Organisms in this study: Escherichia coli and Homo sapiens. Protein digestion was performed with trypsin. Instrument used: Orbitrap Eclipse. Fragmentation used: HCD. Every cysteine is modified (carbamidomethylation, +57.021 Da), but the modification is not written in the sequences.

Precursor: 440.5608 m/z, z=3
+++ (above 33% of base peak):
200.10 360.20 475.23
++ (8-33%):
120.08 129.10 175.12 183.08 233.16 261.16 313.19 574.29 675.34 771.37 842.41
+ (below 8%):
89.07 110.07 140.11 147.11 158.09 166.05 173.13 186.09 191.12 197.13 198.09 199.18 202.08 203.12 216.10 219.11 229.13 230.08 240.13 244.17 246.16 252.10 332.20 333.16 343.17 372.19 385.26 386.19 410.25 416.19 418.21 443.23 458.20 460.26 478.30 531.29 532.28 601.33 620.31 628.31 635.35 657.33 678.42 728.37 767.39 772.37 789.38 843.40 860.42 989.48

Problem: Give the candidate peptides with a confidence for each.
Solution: AQIFANTVDNAR [0.99]

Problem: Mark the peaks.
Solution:
120.08  immonium F
158.09  y(1)-NH3+
175.12  y(1)+
183.08  b(2)-NH3+
186.09  AN internal
191.12  FA-CO internal
198.09  NT-H2O internal
200.10  b(2)+
202.08  DN-CO internal
216.10  NT internal
219.11  FA internal
229.13  y(2)-NH3+
230.08  DN internal
233.16  IF-CO internal
246.16  y(2)+
261.16  IF internal
313.19  b(3)+
332.20  IFA internal
333.16  FAN internal
343.17  y(3)-NH3+
360.20  y(3)+
386.19  y(7)-H2O++
443.23  b(4)-NH3+
458.20  y(4)-NH3+
460.26  b(4)+
475.23  y(4)+
531.29  b(5)+
574.29  y(5)+
628.31  b(6)-NH3+
657.33  y(6)-H2O+
675.34  y(6)+
728.37  b(7)-H2O+
771.37  y(7)-H2O+
789.38  y(7)+
842.41  y(8)-H2O+
843.40  y(8)-NH3+
860.42  y(8)+
989.48  y(9)-H2O+

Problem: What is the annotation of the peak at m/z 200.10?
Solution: m/z 200.10 corresponds to b(2)+, i.e. the first 2 residues (AQ), charge 1+.